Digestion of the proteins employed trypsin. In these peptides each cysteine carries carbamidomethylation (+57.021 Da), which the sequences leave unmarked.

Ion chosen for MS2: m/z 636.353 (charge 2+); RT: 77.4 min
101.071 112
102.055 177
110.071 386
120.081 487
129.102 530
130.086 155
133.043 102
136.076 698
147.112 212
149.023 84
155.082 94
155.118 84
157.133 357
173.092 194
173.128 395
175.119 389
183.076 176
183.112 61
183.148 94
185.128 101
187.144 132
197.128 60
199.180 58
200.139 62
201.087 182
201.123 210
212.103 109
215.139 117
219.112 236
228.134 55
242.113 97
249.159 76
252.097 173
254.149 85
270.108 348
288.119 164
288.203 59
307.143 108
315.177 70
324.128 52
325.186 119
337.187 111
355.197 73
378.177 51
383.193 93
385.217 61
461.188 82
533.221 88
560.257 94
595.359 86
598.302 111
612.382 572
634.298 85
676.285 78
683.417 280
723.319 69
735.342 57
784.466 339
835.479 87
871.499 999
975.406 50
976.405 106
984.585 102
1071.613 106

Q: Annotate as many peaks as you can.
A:
y1+ +R: 175.12
y2+ +I: 288.20
y5+ +PIN: 612.38
y6+ +A: 683.42
y7+ +T: 784.47
y8+ +S: 871.50
y9+ +I: 984.59
y10+ +S: 1071.61
b2+ +EA: 201.09
b3+ +S: 288.12
y3-NH3+: 385.22
y5-NH3+: 595.36
b2-H2O+: 183.08
b3-H2O+: 270.11
b4-H2O+: 383.19
a1+: 102.06
a2+: 173.09
int(PIN): 325.19

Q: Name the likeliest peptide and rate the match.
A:
* EASISTAPINIR 99%